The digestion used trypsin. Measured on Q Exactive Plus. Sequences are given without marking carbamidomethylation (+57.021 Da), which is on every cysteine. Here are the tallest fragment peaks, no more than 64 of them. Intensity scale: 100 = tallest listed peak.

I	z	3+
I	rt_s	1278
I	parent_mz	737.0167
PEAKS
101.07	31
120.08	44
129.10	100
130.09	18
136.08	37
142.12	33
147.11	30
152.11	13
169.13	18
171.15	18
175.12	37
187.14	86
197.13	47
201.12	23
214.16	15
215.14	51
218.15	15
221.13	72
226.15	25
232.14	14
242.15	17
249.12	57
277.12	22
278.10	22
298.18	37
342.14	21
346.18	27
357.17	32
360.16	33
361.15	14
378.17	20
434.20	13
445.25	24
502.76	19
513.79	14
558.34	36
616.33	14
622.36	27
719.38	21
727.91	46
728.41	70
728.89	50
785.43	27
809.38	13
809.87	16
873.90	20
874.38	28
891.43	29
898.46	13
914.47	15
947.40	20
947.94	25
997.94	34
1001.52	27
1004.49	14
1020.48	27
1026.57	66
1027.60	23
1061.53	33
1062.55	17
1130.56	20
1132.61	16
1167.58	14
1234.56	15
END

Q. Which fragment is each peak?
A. 147.11 is y1; 622.36 is y5; 785.43 is y6; 914.47 is y7; 1001.52 is y8; 1130.56 is y9; 809.38 is y13++; 873.90 is y14++; 997.94 is y16++; 215.14 is b2; 129.10 is y1-H2O; 130.09 is y1-NH3; 197.13 is b2-H2O; 298.18 is b3-H2O; 445.25 is b4-H2O; 187.14 is a2; 360.16 is int TFE-H2O; 378.17 is int TFE; 120.08 is imm. F; 136.08 is imm. Y

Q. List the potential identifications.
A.
#1 LTTFEDDEKESEYGYVRK (confidence 0.99)

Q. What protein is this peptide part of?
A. V-type proton ATPase catalytic subunit A (VHA-A, O23654), residues 9 to 26.

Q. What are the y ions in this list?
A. y1, y5, y6, y7, y8, y9, y13, y14 and y16.